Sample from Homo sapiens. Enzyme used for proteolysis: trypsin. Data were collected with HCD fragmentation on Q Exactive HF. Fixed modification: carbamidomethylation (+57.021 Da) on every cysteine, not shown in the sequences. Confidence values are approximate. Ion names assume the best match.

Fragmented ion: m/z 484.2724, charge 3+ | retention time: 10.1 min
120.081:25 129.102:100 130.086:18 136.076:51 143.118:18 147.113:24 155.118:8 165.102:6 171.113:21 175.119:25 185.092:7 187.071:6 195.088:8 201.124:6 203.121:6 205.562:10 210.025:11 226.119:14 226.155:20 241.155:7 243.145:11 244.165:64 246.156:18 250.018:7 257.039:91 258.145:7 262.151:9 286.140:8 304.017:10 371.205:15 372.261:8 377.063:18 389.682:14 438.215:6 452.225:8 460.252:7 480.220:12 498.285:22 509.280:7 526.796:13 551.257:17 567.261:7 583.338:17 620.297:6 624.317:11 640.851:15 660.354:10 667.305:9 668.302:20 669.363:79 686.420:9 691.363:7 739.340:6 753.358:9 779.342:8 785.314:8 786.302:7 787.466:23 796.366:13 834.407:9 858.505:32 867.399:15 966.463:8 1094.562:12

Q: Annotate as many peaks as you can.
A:
- y1-H2O, 129.102
- y1-NH3, 130.086
- a2, 143.118
- y1, 147.113
- b2, 171.113
- y2-H2O, 226.155
- y2, 244.165
- a3, 258.145
- b3, 286.140
- y3, 372.261
- y9++, 498.285
- y10++, 526.796
- y11++, 583.338
- y12++, 640.851
- y13-H2O++, 660.354
- y13++, 669.363
- y6, 686.420
- y7, 787.466
- b9-H2O, 834.407
- y8, 858.505

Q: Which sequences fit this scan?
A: IGDLGHATSINKPK [near certain]

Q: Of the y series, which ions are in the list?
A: y1, y2, y3, y6, y7, y8, y9, y10, y11, y12 and y13.

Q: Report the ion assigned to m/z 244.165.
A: The peak at m/z 244.165 is assigned to y2, which represents the last 2 residues (PK), charge 1+.

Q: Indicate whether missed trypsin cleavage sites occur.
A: No missed cleavages.

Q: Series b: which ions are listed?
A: b2 and b3.